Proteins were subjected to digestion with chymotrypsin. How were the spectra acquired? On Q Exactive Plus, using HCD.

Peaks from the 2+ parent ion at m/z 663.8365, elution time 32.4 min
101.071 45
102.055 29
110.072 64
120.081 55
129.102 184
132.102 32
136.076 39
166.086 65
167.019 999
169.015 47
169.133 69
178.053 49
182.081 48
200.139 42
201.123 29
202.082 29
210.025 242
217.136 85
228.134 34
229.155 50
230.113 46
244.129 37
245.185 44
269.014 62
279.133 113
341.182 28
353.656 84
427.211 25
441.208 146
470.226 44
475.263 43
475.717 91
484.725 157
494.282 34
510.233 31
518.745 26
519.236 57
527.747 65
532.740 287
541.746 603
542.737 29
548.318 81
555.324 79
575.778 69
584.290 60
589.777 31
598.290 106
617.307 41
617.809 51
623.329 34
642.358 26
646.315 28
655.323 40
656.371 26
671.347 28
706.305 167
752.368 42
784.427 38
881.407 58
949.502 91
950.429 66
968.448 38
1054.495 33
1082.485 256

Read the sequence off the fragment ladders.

Since the precursor at m/z 663.8365 has charge 2+, its neutral mass is 1325.658 Da.

Series: b; read from: N-terminus; start: a proton (1.007):
b2 201.123: +200.116 = a gap that may be L/I + S, or T + V (this step gives no order)
b4 494.282: +293.159 = a gap that may be H + R (this step gives no order)
b5 623.329: +129.047 = E
b6 752.368: +129.039 = E
b7 881.407: +129.039 = E
b8 968.448: +87.041 = S
b9 1082.485: +114.037 = N
Delta mass, final b ion to full peptide (MH+ minus water): 226.17 = tentatively L/I + L/I

Together the steps give [200.116][293.159]EEESN[226.17], with each open stretch written as its mass.

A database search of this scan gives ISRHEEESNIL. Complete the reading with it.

200.116: IS, 200.116 by calculation
293.159: RH, 293.160 by calculation
226.17: IL, 226.168 by calculation
Total: 1325.658 Da calculated, 1325.658 Da from the precursor.

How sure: high, 99%
Peak identities: 102.055 E immonium, 110.072 H immonium, 132.102 y1, 201.123 b2, 245.185 y2, 441.208 b7^2, 475.717 b8-H2O^2, 484.725 b8^2, 494.282 b4, 532.740 b9-H2O^2, 541.746 b9^2, 589.777 b10-NH3^2, 598.290 b10^2, 623.329 b5, 655.323 parent-NH3^2, 752.368 b6, 881.407 b7, 950.429 b8-H2O, 968.448 b8, 1054.495 a9, 1082.485 b9